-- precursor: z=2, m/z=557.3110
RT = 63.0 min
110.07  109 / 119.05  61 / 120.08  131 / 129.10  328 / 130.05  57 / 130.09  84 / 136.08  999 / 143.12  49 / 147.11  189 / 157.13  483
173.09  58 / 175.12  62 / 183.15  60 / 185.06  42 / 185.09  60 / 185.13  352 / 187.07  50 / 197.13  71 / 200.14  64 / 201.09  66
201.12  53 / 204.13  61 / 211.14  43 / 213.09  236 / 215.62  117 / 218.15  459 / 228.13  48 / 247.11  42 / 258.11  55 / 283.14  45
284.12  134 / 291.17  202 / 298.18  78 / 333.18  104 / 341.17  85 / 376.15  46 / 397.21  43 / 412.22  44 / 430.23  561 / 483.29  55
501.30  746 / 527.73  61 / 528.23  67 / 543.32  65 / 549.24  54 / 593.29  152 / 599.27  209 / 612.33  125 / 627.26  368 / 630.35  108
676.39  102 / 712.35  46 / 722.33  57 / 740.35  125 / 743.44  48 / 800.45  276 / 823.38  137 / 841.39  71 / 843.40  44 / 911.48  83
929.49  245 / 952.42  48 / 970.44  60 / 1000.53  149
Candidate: LAEGLEPLSGK
Assignment confidence: 99%
Next best: none in contention
Mods: none
Chemical formula: C49H84N12O17
Calculated mass: 1112.6077 Da
Explained intensity: 39%
Bond coverage: 8 of 10
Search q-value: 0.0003
Protein's organism: Bos taurus
Precursor neutral mass: 1112.607 Da
Order not fixed by the main ion series: G4-L5, P7-L8
Peaks accounted for: y1-H2O+ (129.10), y1-NH3+ (130.09), y1+ (147.11), a2+ (157.13), b2+ (185.13), y2+ (204.13), int. AEG (258.11), y3+ (291.17), int. PLS (298.18), int. GLEP (397.21), y5-H2O+ (483.29), y5+ (501.30), y6-H2O+ (612.33), y6+ (630.35), y8+ (800.45), y9-H2O+ (911.48), y9+ (929.49), y10+ (1000.53)

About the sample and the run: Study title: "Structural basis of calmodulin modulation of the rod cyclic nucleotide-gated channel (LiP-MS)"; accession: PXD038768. The sample comes from Bos taurus. Conditions of this sample: material: rod outer segment membranes. Digested with trypsin. Fragmentation: HCD; instrument: Orbitrap Exploris 480.